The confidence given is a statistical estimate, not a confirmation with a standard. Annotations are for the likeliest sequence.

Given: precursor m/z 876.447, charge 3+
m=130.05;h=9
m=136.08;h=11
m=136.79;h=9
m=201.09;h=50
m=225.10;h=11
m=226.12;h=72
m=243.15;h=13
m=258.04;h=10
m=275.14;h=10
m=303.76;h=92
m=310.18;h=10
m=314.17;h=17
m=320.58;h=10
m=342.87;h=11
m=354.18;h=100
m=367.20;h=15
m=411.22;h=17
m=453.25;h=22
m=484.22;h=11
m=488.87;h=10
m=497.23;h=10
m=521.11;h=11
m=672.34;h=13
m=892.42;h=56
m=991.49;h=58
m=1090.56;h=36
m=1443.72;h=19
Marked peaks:
310.18 → y2 +YK
411.22 → y3 +T
672.34 → y5 +FN
892.42 → y7 +GY
991.49 → y8 +V
1090.56 → y9 +V
1443.72 → y12 +PQQ
201.09 → b2 +EA
314.17 → b3 +L
367.20 → b4-H2O
226.12 → internal PQ
354.18 → internal PQQ
453.25 → internal VPQQ
136.08 → immonium Y
Suggested sequence: EALAQC(cam)VLAEVPQQVVGYFNTYK (90%)
Modified residues: carbamidomethylation on C6
Theoretical neutral mass: 2626.3101 Da
Matched intensity: 69%
Species: Equus caballus
Observed mass: 2626.319 Da

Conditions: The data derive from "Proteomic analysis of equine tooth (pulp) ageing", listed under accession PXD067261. Sample species: Equus caballus. Recorded for this sample: material: dental pulp of cheek tooth; extract: guanidine hydrochloride extract. Cleavage enzyme: trypsin. Run on Q Exactive HF.